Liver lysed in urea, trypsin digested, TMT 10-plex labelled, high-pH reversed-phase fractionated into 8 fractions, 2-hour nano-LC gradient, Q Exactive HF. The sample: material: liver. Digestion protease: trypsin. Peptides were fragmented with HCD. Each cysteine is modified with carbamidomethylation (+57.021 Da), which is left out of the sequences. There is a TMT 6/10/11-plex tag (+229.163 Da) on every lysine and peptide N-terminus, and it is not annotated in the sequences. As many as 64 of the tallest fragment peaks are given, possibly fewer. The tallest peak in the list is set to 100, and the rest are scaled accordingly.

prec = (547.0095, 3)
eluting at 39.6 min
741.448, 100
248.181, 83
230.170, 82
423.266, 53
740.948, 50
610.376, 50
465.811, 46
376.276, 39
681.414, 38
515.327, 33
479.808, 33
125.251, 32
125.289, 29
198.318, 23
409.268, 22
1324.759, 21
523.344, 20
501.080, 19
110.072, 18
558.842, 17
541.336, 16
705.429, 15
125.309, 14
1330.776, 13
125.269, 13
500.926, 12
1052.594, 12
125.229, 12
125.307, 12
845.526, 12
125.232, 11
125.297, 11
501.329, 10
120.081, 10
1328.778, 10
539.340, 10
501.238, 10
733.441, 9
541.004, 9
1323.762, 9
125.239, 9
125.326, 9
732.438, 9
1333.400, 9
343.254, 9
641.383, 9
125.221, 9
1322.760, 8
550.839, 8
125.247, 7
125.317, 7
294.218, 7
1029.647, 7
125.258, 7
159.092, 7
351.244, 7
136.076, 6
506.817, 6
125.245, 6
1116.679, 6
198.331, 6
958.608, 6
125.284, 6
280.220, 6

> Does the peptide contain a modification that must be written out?
None to report.

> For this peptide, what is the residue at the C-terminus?
Residue: lysine (K).

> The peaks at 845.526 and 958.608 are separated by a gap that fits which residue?
The spacing comes out at 113.082. That corresponds to leucine or isoleucine (L/I), residue mass 113.084.

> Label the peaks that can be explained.
120.081: Imm-F, 230.170: tag ion, 294.218: b1++, 376.276: y1, 423.266: b4++, 479.808: b5++, 506.817: b6-NH3++, 515.327: b6++, 523.344: y2, 541.004: precursor-H2O+++, 541.336: precursor-NH3+++, 558.842: b7++, 610.376: y3, 681.414: y4, 845.526: b4, 958.608: b5, 1029.647: b6, 1052.594: y8, 1116.679: b7

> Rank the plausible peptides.
  KSGNLASFK (prob. 99%)

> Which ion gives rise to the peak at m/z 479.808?
m/z 479.808 is due to b5++, that is, the first 5 residues (KSGNL), charge 2+.

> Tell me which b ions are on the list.
b1, b4, b5, b6 and b7.

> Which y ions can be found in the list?
y1, y2, y3, y4 and y8.